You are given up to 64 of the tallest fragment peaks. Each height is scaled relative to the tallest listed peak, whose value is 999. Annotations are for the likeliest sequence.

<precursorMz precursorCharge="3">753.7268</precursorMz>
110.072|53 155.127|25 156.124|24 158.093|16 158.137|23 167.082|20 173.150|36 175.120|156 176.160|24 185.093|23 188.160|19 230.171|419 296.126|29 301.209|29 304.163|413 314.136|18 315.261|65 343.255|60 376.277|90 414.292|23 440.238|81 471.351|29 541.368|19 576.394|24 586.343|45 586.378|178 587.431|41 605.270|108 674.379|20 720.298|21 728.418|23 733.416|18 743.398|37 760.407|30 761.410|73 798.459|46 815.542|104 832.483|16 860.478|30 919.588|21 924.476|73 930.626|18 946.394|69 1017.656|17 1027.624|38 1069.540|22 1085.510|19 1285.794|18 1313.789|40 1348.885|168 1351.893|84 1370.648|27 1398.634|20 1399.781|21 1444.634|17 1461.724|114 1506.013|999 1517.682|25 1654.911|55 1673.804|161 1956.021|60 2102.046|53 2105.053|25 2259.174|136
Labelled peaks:
y1 +R: 175.12
y2 +E: 304.16
y4 +WD: 605.27
y5 +D: 720.30
y7 +PE: 946.39
y10 +ASK(tmt): 1461.72
y12 +PD: 1673.80
b2 +IK(tmt): 471.35
b3 +D: 586.38
b5 +PD: 798.46
b8 +ASK(tmt): 1313.79
b11 +PED: 1654.91
b13 +WD: 1956.02
y1-17: 158.09
a8: 1285.79
parent: 2259.17
PDASK(tmt) internal: 728.42
cleaved tag: 230.17
Suggested sequence: IK(tmt)DPDASK(tmt)PEDWDER (0.99)
PTMs: a TMT 6/10/11-plex tag on K2 and a TMT 6/10/11-plex tag on K8 | Elemental formula: C93[13C]8H157N23[15N]2O33 | Calculated monoisotopic mass: 2258.1585 Da | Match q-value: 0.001 | Protein's organism: Homo sapiens | Precursor neutral mass: 2258.159 Da

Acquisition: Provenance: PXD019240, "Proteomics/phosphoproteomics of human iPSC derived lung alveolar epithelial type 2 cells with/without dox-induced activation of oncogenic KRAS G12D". Sample origin: Homo sapiens. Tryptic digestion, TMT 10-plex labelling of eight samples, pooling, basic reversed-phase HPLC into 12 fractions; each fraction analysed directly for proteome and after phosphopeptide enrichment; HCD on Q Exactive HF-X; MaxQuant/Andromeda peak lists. The digesting enzyme was trypsin. Analysis was carried out on Q Exactive HF-X. Multiply charged fragments may be listed at their singly charged m/z, since the data were charge-deconvoluted.